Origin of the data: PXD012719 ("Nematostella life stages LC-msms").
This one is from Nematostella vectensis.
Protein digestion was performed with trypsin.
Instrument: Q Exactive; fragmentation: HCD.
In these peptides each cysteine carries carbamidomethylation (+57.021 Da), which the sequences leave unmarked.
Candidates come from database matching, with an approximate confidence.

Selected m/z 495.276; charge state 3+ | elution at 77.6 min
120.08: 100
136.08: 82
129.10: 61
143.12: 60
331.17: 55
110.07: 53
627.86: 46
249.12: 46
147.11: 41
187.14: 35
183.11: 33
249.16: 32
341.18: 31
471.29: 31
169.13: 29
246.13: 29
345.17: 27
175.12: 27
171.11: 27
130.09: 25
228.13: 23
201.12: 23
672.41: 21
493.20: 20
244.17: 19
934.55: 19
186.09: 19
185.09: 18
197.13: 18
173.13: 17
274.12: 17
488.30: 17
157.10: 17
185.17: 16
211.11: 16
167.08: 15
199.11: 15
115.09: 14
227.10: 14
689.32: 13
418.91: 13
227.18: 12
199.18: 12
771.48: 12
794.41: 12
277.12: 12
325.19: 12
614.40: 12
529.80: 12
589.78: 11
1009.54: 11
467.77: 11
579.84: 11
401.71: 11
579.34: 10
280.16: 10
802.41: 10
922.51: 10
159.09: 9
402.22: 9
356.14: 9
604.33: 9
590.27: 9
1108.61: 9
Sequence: YLVVNFVSSQLSK (medium); or GQEKKQVTNGVAPK (very low)
Different peptides fit this precursor.
Observed mass: 1482.806 Da
Annotated peaks for the leading candidate:
120.08 imm. F
136.08 imm. Y
129.10 y1-H2O
147.11 y1
249.16 a2
130.09 y1-NH3
325.19 y6 2+
1009.54 b9
922.51 b8
604.33 y11 2+
1108.61 y10